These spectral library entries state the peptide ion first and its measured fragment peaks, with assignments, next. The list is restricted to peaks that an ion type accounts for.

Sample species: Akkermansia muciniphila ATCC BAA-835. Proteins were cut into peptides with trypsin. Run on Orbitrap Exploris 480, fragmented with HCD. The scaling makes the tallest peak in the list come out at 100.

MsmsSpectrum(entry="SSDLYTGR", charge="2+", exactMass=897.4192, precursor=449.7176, peaks={112.087: (3, "immonium R-NH3"), 136.075: (7, "immonium Y"), 147.076: (34, "a2"), 157.061: (13, "b2-H2O"), 158.092: (3, "y1-NH3"), 175.071: (23, "b2"), 175.119: (15, "y1"), 201.123: (12, "int. DL-CO"), 203.066: (4, "int. SD"), 215.114: (4, "y2-NH3"), 229.119: (4, "int. DL"), 232.140: (6, "y2"), 265.118: (2, "int. YT"), 272.087: (29, "b3-H2O"), 290.098: (38, "b3"), 316.160: (7, "y3-NH3"), 333.188: (36, "y3"), 375.186: (5, "a4"), 403.183: (3, "b4"), 478.244: (6, "y4-H2O"), 479.227: (4, "y4-NH3"), 496.251: (100, "y4"), 609.335: (56, "y5"), 724.362: (81, "y6"), 793.382: (5, "y7-H2O"), 811.391: (11, "y7")})
P(correct): 0.99

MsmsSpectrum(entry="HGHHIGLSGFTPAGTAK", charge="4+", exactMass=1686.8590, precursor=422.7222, peaks={110.071: (29, "immonium H"), 120.081: (83, "immonium F"), 129.102: (14, "y1-H2O"), 130.086: (8, "y1-NH3"), 141.102: (7, "int. PA-CO"), 143.118: (3, "int. IG-CO"), 145.061: (2, "int. SG"), 147.113: (12, "y1"), 169.096: (8, "int. PA"), 171.113: (4, "int. IG"), 195.088: (9, "b2"), 212.103: (4, "int. AGT-H2O"), 218.149: (8, "y2"), 226.119: (5, "int. PAG"), 230.114: (4, "int. AGT"), 235.106: (10, "b4 2+"), 240.134: (3, "int. GLS-H2O"), 249.122: (2, "int. FT"), 258.146: (4, "int. GLS"), 272.658: (62, "y6 2+"), 275.124: (3, "int. HH"), 291.647: (10, "b5 2+"), 311.150: (2, "b6-H2O 2+"), 314.136: (11, "b3-H2O"), 314.176: (2, "y7-H2O 2+"), 319.198: (4, "y3"), 320.159: (25, "b6 2+"), 323.179: (4, "y7 2+"), 327.165: (7, "int. TPAG"), 332.146: (11, "b3"), 358.209: (8, "y4-H2O"), 376.219: (23, "y4"), 376.701: (18, "b7 2+"), 382.194: (4, "b11 3+"), 398.204: (6, "int. PAGTA"), 411.210: (19, "b8-H2O 2+"), 418.222: (4, "parent-H2O 4+"), 418.473: (3, "parent-H2O 4+ isotope"), 420.217: (15, "b8 2+"), 429.246: (5, "y5-H2O"), 439.722: (55, "b9-H2O 2+"), 441.210: (5, "a4"), 447.256: (43, "y5"), 448.727: (80, "b9 2+"), 469.205: (26, "b4"), 513.258: (4, "b10-H2O 2+"), 522.261: (15, "b10 2+"), 526.300: (9, "y6-H2O"), 544.308: (100, "y6"), 554.294: (3, "a5"), 563.780: (6, "b11-H2O 2+"), 572.780: (5, "b11 2+"), 582.289: (11, "b5"), 639.312: (8, "b6"), 645.357: (5, "y7"), 752.391: (7, "b7"), 878.444: (9, "b9-H2O"), 896.448: (17, "b9"), 918.474: (3, "y10-H2O"), 1043.521: (3, "b10")})
P(correct): 0.99